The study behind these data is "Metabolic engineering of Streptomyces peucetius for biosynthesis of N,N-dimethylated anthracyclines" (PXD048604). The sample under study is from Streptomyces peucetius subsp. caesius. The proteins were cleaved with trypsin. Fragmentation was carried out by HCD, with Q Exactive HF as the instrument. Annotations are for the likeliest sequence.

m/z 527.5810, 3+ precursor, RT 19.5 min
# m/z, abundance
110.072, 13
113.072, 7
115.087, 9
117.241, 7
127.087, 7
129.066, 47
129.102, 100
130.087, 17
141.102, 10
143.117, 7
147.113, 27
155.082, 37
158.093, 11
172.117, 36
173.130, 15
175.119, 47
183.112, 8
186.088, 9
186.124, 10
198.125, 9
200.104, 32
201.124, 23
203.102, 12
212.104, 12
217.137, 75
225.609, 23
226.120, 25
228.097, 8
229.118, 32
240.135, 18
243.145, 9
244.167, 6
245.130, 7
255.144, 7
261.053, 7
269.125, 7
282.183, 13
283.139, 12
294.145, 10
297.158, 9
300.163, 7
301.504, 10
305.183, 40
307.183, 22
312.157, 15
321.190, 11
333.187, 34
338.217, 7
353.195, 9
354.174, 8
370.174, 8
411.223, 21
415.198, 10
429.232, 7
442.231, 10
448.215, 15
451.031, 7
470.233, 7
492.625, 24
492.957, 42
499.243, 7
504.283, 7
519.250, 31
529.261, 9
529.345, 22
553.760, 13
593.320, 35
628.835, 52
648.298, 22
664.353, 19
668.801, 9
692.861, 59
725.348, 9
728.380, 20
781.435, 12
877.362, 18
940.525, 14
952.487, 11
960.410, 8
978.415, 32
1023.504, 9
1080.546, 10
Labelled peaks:
175.12	y1 +R
333.19	y3 +AS
448.22	y4 +D
519.25	y5 +A
648.30	y6 +E
877.36	y8 +ND
978.42	y9 +T
553.76	y10(2+) +K
668.80	y12(2+) +TE
725.35	y13(2+) +L
245.13	b2 +ML
158.09	y1-NH3
960.41	y9-H2O
217.14	a2
Putative IDs:
  MLTEKTNDEADASR (prob. 0.99)
Mods: none | Matched intensity: 22% | Bond coverage: 10 of 13 | Protein: PrgI family protein (OGH68_17170, A0ABY6I874) | Observed mass: 1579.721 Da